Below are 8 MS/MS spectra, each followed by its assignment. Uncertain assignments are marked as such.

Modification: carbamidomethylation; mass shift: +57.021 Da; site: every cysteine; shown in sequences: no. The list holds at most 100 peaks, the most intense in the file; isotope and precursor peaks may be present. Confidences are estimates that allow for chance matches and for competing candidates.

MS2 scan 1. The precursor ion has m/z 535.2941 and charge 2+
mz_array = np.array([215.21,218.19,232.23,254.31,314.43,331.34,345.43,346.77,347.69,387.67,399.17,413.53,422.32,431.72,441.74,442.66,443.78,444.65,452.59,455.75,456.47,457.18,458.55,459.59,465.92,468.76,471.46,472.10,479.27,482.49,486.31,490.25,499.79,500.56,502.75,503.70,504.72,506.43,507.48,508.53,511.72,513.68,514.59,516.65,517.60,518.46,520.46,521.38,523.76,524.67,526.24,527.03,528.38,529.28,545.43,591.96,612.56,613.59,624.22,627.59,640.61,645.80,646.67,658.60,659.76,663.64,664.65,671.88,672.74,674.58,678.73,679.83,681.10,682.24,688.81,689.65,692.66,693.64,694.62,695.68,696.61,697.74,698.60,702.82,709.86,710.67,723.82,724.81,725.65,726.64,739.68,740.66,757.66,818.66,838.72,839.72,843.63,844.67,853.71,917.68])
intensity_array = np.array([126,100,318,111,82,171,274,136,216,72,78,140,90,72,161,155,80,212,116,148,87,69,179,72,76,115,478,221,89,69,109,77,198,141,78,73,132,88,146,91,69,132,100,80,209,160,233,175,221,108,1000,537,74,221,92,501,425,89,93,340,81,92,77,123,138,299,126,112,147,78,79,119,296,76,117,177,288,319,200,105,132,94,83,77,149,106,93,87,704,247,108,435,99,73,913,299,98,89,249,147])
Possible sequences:
#1 ACLLCSLVK(+6.02), 99%
Calculated mass: 1068.5767 Da
Precursor error: -2.9 ppm
Share of listed intensity explained: 26%
Order not fixed by the main ion series: A1-C2, S6-L7
Assignments:
452.59 y_4
612.56 y_5
725.65 y_6
838.72 y_7
232.23 b_2
345.43 b_3
818.66 b_7
917.68 b_8
526.24 parent-H2O²⁺
613.59 y_5 isotope
726.64 y_6 isotope
839.72 y_7 isotope

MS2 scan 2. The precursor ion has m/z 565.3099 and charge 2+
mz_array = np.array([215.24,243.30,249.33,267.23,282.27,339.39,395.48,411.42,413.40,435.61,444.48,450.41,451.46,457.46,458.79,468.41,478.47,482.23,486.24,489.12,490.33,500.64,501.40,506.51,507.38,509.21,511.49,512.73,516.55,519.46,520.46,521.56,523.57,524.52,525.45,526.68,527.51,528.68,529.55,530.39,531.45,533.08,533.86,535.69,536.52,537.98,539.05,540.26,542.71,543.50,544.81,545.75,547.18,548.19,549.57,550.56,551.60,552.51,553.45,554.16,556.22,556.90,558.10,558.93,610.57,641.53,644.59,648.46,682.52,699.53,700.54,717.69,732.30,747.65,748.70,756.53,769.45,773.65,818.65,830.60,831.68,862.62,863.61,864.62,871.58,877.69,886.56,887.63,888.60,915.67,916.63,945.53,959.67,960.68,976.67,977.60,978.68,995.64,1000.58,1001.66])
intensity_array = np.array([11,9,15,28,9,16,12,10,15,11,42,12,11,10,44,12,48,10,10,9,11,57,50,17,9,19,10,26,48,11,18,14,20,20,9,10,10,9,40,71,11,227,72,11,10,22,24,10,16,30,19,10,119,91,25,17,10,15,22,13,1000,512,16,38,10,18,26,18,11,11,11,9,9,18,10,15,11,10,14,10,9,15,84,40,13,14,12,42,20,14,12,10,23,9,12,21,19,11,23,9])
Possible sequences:
#1 ELNEDK(+6.02)LEK(+6.02), 80%
Assignments:
529.55 y_4
644.59 y_5
887.63 y_7
444.48 y_7²⁺
1000.58 y_8
977.60 b_8
959.67 b_8-H2O
556.22 parent-H2O²⁺
888.60 y_7 isotope
960.68 b_8-H2O isotope
1001.66 y_8 isotope

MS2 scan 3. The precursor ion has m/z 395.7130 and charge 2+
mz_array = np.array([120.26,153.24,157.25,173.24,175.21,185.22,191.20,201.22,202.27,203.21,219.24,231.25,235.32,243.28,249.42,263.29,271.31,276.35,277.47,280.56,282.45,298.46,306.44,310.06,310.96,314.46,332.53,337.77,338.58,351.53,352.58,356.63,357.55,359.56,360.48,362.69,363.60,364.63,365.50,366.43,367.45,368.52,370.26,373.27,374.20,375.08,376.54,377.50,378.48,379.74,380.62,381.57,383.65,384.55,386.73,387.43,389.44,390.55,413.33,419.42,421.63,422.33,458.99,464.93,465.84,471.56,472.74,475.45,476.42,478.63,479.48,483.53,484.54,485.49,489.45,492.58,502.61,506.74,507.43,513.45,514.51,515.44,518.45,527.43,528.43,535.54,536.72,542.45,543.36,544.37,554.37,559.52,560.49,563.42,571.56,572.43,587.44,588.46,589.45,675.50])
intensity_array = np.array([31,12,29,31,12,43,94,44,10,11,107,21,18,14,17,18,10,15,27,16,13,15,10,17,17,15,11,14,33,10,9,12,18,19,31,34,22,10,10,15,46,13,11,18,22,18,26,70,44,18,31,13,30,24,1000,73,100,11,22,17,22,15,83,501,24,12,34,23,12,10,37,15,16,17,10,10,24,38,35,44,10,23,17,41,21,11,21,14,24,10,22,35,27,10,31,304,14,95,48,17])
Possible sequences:
#1 AFSQFGK(+6.02), 90%
Calculated mass: 789.4117 Da
Precursor error: -0.3 ppm
Share of listed intensity explained: 37%
Order not fixed by the main ion series: A1-F2, S3-K7
Assignments:
572.43 y_5
219.24 b_2
554.37 y_5-H2O
201.22 b_2-H2O
191.20 a_2
386.73 parent-H2O²⁺

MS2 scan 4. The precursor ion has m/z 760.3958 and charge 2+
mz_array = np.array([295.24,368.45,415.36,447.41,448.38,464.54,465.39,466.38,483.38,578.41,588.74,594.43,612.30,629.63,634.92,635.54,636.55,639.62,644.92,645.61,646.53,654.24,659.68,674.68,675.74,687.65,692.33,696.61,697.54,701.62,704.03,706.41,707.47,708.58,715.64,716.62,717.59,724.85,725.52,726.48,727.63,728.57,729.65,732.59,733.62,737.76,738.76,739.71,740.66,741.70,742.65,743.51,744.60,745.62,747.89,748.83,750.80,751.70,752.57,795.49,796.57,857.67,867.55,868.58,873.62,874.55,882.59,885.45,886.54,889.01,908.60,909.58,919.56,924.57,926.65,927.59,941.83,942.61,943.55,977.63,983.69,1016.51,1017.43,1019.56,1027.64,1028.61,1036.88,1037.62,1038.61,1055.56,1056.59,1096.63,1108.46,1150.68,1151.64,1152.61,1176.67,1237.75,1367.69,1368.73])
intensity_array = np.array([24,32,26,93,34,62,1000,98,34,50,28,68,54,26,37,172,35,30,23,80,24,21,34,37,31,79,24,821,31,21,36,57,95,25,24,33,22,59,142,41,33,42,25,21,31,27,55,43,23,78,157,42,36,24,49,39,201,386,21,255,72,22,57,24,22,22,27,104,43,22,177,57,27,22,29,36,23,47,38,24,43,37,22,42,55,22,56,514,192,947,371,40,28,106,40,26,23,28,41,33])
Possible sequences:
#1 AGPGSLELCGLPSQK(+6.02), 99%
Calculated mass: 1518.7808 Da
Precursor error: -2.4 ppm
Share of listed intensity explained: 72%
Order not fixed by the main ion series: A1-G2, P3-G4, P12-Q14
Assignments:
465.39 y_4
578.41 y_5
635.54 y_6
795.49 y_7
908.60 y_8
1037.62 y_9
1150.68 y_10
1237.75 y_11
696.61 y_13²⁺
483.38 b_6
612.30 b_7
725.52 b_8
885.45 b_9
942.61 b_10
1055.56 b_11
1367.69 b_14
447.41 y_4-H2O
1019.56 y_9-H2O
594.43 b_7-H2O
707.47 b_8-H2O
867.55 b_9-H2O
924.57 b_10-H2O
1027.64 a_11
751.70 parent-H2O²⁺
466.38 y_4 isotope
636.55 y_6 isotope
708.58 b_8-H2O isotope
726.48 b_8 isotope
796.57 y_7 isotope
868.58 b_9-H2O isotope
886.54 b_9 isotope
909.58 y_8 isotope
1038.61 y_9 isotope
1056.59 b_11 isotope
1151.64 y_10 isotope
1368.73 b_14 isotope

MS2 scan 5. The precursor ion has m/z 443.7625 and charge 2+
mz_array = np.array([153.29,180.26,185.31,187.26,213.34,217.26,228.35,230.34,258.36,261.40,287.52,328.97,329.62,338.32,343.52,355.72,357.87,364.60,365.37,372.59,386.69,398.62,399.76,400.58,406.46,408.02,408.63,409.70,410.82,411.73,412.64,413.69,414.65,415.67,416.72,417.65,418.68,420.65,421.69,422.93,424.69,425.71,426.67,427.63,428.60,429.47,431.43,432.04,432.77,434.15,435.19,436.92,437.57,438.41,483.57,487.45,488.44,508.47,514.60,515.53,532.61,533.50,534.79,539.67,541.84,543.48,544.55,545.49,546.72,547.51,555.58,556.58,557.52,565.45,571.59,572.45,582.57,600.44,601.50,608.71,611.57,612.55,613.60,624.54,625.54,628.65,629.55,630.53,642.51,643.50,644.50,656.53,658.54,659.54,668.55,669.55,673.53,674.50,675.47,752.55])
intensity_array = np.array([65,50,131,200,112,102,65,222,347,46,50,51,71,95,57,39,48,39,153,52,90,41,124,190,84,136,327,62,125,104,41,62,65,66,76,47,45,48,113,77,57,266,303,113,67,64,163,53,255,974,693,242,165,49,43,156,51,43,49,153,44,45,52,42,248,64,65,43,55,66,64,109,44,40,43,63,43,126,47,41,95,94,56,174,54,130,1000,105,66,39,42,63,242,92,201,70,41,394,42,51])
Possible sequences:
#1 AWNDIK(+6.02)K(+6.02), 99%
Calculated mass: 885.5111 Da
Precursor error: -0.7 ppm
Share of listed intensity explained: 24%
Order not fixed by the main ion series: none
Assignments:
153.29 y_1
287.52 y_2
400.58 y_3
515.53 y_4
629.55 y_5
408.63 y_6²⁺
258.36 b_2
487.45 b_4
600.44 b_5
611.57 y_5-H2O
230.34 a_2
488.44 b_4 isotope
601.50 b_5 isotope
630.53 y_5 isotope

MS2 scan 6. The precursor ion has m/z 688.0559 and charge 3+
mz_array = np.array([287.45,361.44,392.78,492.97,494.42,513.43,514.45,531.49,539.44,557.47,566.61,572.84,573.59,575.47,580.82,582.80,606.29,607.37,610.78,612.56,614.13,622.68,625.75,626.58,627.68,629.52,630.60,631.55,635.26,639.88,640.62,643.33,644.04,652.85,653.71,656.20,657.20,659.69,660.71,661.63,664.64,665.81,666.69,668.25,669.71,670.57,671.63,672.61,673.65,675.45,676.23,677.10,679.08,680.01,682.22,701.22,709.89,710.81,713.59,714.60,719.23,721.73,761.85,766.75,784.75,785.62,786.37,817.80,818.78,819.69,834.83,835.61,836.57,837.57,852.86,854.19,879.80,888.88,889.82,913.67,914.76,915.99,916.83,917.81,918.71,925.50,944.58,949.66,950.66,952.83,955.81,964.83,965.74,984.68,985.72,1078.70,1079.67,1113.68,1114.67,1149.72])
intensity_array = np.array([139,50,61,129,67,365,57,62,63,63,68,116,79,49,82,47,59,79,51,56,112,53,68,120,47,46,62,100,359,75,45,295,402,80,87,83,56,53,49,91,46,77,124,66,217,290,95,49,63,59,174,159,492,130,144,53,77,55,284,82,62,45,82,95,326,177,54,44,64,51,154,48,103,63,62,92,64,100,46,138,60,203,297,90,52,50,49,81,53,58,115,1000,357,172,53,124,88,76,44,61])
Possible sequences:
#1 K(+6.02)PYVLNDLEAEASLPEK(+6.02)K(+6.02), 99%
Calculated mass: 2061.1492 Da
Precursor error: -1.6 ppm
Share of listed intensity explained: 43%
Order not fixed by the main ion series: L5-D7, P15-E16
Assignments:
287.45 y_2
513.43 y_4
626.58 y_5
713.59 y_6
784.75 y_7
913.67 y_8
984.68 y_9
492.97 y_9²⁺
1113.68 y_10
557.47 y_10²⁺
614.13 y_11²⁺
834.83 y_15²⁺
915.99 y_16²⁺
964.83 y_17²⁺
494.42 b_4
836.57 b_7
949.66 b_8
1078.70 b_9
1149.72 b_10
575.47 b_10²⁺
675.45 b_12²⁺
888.88 b_16²⁺
666.69 b_12-H2O²⁺
955.81 b_17²⁺ or y_17-H2O²⁺
682.22 parent-H2O³⁺
514.45 y_4 isotope
627.68 y_5 isotope
714.60 y_6 isotope
785.62 y_7 isotope
837.57 b_7 isotope
914.76 y_8 isotope
950.66 b_8 isotope
985.72 y_9 isotope
1079.67 b_9 isotope
1114.67 y_10 isotope

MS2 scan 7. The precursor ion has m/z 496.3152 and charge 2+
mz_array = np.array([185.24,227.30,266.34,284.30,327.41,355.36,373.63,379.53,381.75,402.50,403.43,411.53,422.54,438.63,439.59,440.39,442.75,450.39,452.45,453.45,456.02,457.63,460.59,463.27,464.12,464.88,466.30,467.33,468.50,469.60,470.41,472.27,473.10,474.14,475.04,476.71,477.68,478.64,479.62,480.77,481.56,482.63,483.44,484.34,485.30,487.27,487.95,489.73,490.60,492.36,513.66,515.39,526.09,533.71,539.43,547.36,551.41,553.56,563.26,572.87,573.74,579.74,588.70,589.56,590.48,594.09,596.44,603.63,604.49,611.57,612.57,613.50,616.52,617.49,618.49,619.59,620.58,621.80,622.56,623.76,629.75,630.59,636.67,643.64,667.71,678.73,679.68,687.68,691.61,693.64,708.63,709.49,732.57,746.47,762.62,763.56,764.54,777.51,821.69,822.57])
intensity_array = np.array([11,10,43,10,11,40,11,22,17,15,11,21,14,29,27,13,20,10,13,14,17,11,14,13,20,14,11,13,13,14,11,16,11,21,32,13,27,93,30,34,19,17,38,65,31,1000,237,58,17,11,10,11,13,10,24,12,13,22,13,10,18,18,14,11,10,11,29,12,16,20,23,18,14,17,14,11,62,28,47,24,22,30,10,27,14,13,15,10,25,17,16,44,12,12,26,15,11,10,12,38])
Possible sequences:
#1 QTAAQLILK(+6.02), 99%
Calculated mass: 990.6169 Da
Precursor error: -1.1 ppm
Share of listed intensity explained: 43%
Order not fixed by the main ion series: Q1-T2, Q5-L6, L8-K9
Assignments:
266.34 y_2
379.53 y_3
620.58 y_5
691.61 y_6
762.62 y_7
355.36 b_4-NH3
483.44 b_5-NH3
596.44 b_6-NH3
709.49 b_7-NH3
822.57 b_8-NH3
487.27 parent-H2O²⁺
763.56 y_7 isotope

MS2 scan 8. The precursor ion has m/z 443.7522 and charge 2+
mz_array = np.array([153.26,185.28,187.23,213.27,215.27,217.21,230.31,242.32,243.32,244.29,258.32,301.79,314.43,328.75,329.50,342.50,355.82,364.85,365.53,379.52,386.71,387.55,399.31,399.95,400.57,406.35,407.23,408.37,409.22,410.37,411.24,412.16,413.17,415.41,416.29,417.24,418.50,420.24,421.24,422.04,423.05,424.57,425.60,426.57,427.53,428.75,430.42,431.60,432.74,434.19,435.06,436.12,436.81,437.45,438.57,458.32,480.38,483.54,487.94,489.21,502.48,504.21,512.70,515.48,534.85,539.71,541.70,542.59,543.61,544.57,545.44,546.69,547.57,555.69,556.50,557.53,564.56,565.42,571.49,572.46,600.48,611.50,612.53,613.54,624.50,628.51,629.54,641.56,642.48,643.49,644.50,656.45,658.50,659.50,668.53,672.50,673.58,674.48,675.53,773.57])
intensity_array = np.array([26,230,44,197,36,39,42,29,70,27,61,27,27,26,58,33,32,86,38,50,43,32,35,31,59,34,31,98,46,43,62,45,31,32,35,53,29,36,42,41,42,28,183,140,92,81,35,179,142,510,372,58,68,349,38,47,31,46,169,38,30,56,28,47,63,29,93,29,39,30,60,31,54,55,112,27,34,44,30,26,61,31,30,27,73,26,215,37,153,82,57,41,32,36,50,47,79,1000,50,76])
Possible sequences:
#1 LVEQYTK(+6.02), 65%
Assignments:
153.26 y_1
545.44 y_4
674.48 y_5
773.57 y_6
213.27 b_2
185.28 a_2
675.53 y_5 isotope

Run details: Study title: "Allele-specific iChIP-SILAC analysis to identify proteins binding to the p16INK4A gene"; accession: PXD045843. The sample comes from Homo sapiens. Insertional ChIP (iChIP) was used to identify proteins binding to the p16INK4A gene in the human colon cancer cell line HCT116. A LexA-binding element was knocked into the p16INK4A promoter, a 3xFLAG-tagged LexA DNA-binding domain was expressed, and heavy and light SILAC-labelled cells were mixed, immunoprecipitated with anti-FLAG and analysed by LC-MS/MS. Experimental condition: strain: HCT116; material: cells; treatment: anti-FLAG immunoprecipitation (iChIP of p16INK4A locus). The proteins were cleaved with trypsin. Instrument: LTQ Orbitrap Velos, CID. Expect fragment mass errors of up to 0.5 m/z.